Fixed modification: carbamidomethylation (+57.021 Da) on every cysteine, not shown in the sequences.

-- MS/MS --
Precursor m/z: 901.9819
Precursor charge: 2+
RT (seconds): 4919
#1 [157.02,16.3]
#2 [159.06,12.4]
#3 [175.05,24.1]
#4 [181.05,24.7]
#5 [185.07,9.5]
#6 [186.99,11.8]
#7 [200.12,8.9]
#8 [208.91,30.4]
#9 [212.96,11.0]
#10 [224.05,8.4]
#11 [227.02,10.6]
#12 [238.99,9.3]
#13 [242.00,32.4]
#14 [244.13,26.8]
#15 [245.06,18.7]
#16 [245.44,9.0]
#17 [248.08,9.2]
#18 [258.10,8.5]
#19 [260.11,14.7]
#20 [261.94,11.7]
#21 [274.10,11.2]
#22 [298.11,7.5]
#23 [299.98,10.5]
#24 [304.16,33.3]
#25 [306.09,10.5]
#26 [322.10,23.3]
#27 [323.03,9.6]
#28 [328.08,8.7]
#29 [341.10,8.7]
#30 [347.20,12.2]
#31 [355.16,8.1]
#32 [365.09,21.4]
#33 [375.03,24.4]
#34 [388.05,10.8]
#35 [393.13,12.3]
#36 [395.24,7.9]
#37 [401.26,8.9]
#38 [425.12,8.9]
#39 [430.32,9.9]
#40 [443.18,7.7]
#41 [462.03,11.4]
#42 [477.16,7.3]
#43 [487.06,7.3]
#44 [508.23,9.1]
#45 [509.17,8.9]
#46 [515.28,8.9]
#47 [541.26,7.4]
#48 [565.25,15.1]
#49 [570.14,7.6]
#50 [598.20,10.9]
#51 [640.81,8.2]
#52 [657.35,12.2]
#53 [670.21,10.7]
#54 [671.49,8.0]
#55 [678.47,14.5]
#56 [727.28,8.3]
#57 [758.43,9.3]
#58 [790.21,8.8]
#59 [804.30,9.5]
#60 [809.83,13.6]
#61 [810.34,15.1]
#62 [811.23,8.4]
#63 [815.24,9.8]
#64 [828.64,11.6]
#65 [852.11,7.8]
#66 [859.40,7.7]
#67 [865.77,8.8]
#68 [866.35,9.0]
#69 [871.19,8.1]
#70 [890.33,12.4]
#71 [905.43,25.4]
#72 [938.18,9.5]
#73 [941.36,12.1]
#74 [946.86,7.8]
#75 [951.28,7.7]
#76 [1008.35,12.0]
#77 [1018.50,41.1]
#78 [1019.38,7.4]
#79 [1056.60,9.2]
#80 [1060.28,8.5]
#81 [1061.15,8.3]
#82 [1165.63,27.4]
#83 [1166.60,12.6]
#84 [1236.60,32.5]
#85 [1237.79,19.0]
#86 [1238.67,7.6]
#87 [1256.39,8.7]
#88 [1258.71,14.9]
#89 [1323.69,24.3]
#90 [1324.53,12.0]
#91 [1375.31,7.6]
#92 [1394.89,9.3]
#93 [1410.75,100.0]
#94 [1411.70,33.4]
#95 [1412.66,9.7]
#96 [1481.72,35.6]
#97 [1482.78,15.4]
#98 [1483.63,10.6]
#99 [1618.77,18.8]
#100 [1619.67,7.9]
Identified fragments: 1410.75 y13, 1018.50 y9, 1481.72 y14, 1411.70 y13+i, 304.16 b3-H2O, 1236.60 y11, 1165.63 y10, 905.43 y8, 375.03 b4-H2O, 1323.69 y12, 175.05 y1, 322.10 b3, 365.09 a4, 1237.79 y11+i, 1618.77 y15, 157.02 a2 or y1-H2O, 1482.78 y14+i, 565.25 y5, 678.47 y6, 809.83 y15²⁺, 1166.60 y10+i, 393.13 b4, 1324.53 y12+i, 261.94 y2, 185.07 b2, 508.23 y4, 1619.67 y15+i, 1019.38 y9+i
Best candidate: SPHASSAFLNLIGFVSR (confidence 99%)
Mods: none | Calculated monoisotopic mass: 1801.9475 Da | Error: +1.0 ppm | Explained intensity: 45% | Bond coverage: 13 of 16 | Precursor neutral mass: 1801.949 Da

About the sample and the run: Digest: trypsin. These are HCD spectra. Fragment masses are of low resolution, good to about 0.5 m/z.